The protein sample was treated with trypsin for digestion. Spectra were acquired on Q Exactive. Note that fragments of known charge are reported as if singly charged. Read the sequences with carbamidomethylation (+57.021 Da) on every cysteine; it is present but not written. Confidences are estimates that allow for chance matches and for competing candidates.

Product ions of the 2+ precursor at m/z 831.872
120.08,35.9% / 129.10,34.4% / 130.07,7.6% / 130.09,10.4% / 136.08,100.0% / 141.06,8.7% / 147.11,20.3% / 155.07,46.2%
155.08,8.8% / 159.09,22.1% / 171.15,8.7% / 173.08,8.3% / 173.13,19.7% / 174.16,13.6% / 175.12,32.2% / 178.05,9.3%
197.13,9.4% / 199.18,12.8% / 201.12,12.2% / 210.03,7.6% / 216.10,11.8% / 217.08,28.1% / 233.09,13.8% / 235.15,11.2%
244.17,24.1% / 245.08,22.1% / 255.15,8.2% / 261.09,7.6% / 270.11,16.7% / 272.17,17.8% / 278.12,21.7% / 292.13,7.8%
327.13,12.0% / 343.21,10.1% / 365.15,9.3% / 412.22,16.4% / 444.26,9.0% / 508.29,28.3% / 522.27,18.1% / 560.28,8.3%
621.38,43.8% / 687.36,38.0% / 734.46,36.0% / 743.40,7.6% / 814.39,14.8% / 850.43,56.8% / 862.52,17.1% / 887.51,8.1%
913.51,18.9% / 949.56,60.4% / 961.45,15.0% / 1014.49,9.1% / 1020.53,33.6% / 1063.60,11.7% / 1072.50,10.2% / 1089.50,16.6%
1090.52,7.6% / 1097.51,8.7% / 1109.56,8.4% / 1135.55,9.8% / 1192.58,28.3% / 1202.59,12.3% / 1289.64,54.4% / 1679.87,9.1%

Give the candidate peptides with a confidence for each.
{"DEEPGDGLYGWTAPR": "99%"}

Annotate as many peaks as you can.
ion	m/z
y1	175.12
y2	272.17
y3	343.21
y4	444.26
y6	687.36
y7	850.43
y9	1020.53
y10	1135.55
y11	1192.58
y12	1289.64
b2	245.08
y2-NH3	255.15
a2	217.08
internal PGD	270.11
internal PGDG	327.13
Y immonium	136.08
W immonium	159.09

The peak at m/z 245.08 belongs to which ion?
Ion: b2. m/z: 245.08. Corresponds to the first 2 residues (DE), charge 1+.

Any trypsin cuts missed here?
The peptide contains none.

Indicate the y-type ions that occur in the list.
y1, y2, y3, y4, y6, y7, y9, y10, y11 and y12.

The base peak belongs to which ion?
The annotation at m/z 136.08 is Y immonium, which stands for the immonium ion of tyrosine.